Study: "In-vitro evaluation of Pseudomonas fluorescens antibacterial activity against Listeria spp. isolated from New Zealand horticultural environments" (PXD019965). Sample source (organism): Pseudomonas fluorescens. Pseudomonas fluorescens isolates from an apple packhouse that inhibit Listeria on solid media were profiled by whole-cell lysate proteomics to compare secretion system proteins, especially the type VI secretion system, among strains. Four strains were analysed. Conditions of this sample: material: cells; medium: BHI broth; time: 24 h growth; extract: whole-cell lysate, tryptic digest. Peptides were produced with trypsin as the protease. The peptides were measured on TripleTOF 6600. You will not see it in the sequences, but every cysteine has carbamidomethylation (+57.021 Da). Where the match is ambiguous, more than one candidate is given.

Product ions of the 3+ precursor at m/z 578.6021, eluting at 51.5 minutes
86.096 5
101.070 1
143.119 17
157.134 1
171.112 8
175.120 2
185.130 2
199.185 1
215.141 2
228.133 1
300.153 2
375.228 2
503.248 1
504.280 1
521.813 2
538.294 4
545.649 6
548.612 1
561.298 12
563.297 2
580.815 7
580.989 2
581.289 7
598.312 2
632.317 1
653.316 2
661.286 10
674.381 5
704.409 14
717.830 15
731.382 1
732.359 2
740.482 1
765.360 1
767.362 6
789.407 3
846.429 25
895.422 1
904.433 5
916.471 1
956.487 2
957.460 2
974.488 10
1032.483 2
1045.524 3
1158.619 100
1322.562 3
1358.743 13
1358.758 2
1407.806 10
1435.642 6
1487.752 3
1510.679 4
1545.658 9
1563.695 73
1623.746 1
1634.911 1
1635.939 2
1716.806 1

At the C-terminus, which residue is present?
R (arginine).

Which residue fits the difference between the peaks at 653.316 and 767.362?
Peak-to-peak difference 114.046; matches asparagine (N), residue mass 114.043.

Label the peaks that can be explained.
175.120 → y1 +R
375.228 → y3 +VT
538.294 → y4 +Y
653.316 → y5 +D
767.362 → y6 +N
904.433 → y7 +H
1032.483 → y8 +Q
661.286 → y10^2 +CE
717.830 → y11^2 +L
1563.695 → y12 +E
171.112 → b2 +GI
300.153 → b3 +E
1545.658 → y12-H2O
143.119 → a2
86.096 → imm. L/I
101.070 → imm. Q

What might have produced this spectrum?
GIELCEQHNDYVTR (prob. 0.99)

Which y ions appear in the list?
y1, y3, y4, y5, y6, y7, y8, y10, y11 and y12.

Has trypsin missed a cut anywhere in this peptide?
Zero missed sites.

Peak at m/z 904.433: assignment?
Peak at m/z 904.433, assigned y7: the last 7 residues (HNDYVTR), charge 1+.

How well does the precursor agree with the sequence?
Referenced to the computed m/z of 578.6019, the error is +0.3 ppm.